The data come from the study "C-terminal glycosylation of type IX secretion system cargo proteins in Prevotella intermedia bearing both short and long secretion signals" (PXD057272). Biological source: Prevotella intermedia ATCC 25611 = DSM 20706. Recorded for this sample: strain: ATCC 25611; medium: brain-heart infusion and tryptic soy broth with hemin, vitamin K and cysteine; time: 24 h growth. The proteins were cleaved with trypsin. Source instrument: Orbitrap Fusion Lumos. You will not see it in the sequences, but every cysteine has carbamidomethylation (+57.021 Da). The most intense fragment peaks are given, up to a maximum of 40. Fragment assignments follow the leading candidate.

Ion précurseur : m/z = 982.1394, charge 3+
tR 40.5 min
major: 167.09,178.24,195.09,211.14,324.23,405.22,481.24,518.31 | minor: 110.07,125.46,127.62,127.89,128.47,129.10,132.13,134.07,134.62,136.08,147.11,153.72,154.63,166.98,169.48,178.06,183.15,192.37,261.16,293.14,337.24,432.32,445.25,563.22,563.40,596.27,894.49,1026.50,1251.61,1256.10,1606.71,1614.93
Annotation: 147.11 = y1 | 261.16 = y2 | 481.24 = y4 | 596.27 = y5 | 195.09 = b2 | 405.22 = b4 | 518.31 = b5 | 894.49 = b9 | 129.10 = y1-H2O | 167.09 = a2 | 183.15 = internal-PL-CO | 211.14 = internal-PL | 324.23 = internal-PLI | 110.07 = H immonium | 136.08 = Y immonium
Ranking:
* GHPLIYGGVSPGSMGQDAGHAFVIDGYNK (0.90)
Mods: none; Molecular formula: C131H194N36O40S; Calculated monoisotopic mass: 2943.3974 Da; Matched intensity: 57%; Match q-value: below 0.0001; Observed mass: 2943.396 Da